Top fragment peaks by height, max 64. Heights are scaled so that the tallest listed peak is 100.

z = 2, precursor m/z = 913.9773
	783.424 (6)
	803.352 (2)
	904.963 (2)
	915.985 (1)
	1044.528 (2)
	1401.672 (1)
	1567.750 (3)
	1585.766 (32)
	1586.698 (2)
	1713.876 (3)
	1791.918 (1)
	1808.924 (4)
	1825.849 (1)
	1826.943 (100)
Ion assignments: y7 = 783.424, y14 = 1401.672, y16 = 1585.766, b11 = 1044.528, y16-H2O = 1567.750, prec-H2O^2 = 904.963, prec = 1826.943
Proposed sequence: LKPSSSGSSNVPFHAGVR (60%)
Precursor neutral mass: 1825.940 Da

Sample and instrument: The protein sample was treated with trypsin for digestion. Instrument for these spectra: timsTOF Pro.